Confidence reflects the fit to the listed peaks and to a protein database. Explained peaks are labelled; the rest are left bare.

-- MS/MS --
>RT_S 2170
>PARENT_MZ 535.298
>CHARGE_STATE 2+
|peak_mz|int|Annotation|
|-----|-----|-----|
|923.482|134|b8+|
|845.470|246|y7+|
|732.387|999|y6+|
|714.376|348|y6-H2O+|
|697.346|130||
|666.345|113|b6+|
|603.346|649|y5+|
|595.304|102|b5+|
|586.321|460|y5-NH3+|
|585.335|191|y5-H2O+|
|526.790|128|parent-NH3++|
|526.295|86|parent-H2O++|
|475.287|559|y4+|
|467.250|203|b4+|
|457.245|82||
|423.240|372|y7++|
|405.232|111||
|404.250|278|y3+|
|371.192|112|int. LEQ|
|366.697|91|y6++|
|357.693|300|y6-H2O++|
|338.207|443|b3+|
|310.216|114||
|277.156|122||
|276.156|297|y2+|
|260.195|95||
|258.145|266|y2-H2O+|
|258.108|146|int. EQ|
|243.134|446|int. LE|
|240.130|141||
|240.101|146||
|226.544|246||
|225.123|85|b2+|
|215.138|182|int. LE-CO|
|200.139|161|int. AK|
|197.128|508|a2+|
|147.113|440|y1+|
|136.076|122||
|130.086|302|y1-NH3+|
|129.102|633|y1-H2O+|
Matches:
1. [-17.0265]-QLLEQAKEK - high, 99%
Modifications: cyclisation to pyroglutamate on the N-terminus
Chemical formula: C47H80N12O16
Matched intensity: 88%
Cleavages seen: 7 of 8
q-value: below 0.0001
Neutral mass: 1068.581 Da
Residues the ladder does not order: Q1-L2

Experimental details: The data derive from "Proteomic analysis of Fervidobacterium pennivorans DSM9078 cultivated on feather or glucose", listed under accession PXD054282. The material is from Fervidobacterium pennivorans DSM 9078. Experimental condition: strain: DSM 9078; genome: CP003260. Proteolysis: trypsin. Analysis was carried out on Orbitrap Exploris 480.